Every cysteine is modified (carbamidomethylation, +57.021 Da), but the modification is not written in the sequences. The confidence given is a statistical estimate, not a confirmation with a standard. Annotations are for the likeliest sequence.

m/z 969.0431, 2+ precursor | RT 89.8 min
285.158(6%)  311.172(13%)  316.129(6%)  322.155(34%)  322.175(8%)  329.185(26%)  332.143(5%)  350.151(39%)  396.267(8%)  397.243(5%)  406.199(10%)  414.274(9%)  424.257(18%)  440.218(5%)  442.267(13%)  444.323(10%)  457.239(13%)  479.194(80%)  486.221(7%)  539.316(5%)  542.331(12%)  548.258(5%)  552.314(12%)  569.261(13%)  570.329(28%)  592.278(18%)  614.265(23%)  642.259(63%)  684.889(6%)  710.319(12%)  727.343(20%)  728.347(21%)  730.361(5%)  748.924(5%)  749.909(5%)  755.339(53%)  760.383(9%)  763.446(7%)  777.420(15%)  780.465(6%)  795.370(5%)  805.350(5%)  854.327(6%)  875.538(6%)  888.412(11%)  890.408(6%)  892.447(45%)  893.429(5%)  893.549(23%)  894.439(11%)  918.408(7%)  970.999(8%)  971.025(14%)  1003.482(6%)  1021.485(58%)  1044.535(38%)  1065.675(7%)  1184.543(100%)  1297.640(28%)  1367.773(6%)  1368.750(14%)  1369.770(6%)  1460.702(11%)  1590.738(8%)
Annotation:
1044.535	y9
1367.773	y12 +PII
329.185	b3 +LNT
442.267	b4 +I
570.329	b5 +Q
780.465	b7 +PI
893.549	b8 +I
311.172	b3-H2O
424.257	b4-H2O
552.314	b5-H2O
763.446	b7-NH3
875.538	b8-H2O
414.274	a4
542.331	a5
Top hit: LNTIQPIIPDTWDIGIK, 90%
Modified residues: none; Molecular formula: C90H145N21O26; Error: +2.4 ppm; Backbone bonds with an ion: 5 of 16; Neutral mass: 1936.072 Da; Residues whose order the peaks leave open: L1-T3, P6-I7, P9-K17
Likely also present: YWEYIYEDSMDLIAK, charge 2, m/z 969.95; its peaks: b2 350.151, y4 444.323, b3 479.194, b4 642.259, b5 755.339, y7 777.420, y8 892.447, b6 918.408, y9 1021.485, y11 1297.640, y12 1460.702

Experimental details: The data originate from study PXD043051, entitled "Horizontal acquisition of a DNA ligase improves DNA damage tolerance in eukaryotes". Organism of origin: Adineta vaga. The sample: material: whole animal soluble protein extract. Proteins were digested with trypsin. Note that the instrument was timsTOF Pro.